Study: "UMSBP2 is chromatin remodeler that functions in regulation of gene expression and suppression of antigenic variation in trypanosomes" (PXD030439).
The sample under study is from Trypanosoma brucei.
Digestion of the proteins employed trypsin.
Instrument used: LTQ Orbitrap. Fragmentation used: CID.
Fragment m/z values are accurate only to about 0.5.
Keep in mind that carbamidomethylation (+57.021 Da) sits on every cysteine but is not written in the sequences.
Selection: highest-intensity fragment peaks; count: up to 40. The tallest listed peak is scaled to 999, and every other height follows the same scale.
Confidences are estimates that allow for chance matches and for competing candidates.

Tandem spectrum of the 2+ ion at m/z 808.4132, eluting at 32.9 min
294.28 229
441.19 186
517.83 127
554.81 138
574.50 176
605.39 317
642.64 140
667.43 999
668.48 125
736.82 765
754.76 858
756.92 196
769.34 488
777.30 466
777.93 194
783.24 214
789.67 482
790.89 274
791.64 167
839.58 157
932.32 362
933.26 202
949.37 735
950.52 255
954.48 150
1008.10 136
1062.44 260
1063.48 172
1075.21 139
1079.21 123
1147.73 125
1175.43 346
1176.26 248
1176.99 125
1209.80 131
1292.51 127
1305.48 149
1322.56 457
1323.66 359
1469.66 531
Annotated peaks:
294.28	y2
441.19	y3
667.43	y5
839.58	y7
954.48	y8
1209.80	y10
605.39	y10(2+)
777.30	b6
949.37	b8
1062.44	b9
1175.43	b10
1322.56	b11
1469.66	b12
932.32	b8-17
1305.48	b11-17
668.48	y5 M+1
933.26	b8-17 M+1
950.52	b8 M+1
1063.48	b9 M+1
1176.26	b10 M+1
1323.66	b11 M+1
Top candidate: NYEVRDGDIIFFK (prob. 99%)
Modifications: none | Mass error: +4.7 ppm | Cleavages seen: 8 of 12 | Species: Trypanosoma brucei | Order not shown by the fragments: N1-E3, V4-R5, G7-D8